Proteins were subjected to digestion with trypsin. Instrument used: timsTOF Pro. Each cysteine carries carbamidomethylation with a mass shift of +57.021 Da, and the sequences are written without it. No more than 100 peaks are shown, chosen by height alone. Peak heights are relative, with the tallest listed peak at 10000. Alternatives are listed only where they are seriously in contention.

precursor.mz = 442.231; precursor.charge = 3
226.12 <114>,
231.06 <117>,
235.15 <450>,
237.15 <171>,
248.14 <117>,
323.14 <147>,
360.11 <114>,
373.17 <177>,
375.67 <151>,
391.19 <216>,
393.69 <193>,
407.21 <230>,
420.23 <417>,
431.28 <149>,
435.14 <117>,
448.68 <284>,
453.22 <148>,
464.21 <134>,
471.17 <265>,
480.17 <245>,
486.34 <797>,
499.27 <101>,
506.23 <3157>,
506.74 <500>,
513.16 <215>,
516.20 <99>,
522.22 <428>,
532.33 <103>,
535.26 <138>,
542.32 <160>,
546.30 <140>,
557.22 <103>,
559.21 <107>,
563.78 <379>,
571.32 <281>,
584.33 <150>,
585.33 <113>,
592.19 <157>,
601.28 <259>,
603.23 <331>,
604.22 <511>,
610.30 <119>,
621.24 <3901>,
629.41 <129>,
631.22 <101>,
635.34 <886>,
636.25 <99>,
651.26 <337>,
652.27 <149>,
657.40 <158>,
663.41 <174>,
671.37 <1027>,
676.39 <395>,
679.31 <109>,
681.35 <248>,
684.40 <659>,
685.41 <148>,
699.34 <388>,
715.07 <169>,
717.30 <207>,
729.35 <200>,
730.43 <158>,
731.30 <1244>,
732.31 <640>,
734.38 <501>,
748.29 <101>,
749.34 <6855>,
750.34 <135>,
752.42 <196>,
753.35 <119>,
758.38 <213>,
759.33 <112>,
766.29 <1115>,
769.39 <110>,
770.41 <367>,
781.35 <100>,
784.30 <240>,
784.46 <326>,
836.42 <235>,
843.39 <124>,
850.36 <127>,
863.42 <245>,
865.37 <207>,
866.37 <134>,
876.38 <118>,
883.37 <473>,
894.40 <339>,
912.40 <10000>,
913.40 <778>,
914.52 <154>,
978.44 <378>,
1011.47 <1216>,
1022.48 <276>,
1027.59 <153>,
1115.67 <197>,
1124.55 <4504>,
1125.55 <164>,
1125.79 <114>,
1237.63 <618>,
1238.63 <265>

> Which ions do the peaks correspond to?
ion	m/z
y3 +EDK	391.19
y5 +DD	621.24
y6 +K	749.34
y7 +Y	912.40
y8 +V	1011.47
y8^2+	506.23
y9 +L	1124.55
y10 +I	1237.63
y3-18	373.17
y5-18	603.23
y5-17	604.22
y7-18	894.40
int DD	231.06
int YKDD	522.22
y6 isotope	750.34
y7 isotope	913.40
y10 isotope	1238.63

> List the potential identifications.
SILVYKDDEDK
Assignment confidence: near certain, 99%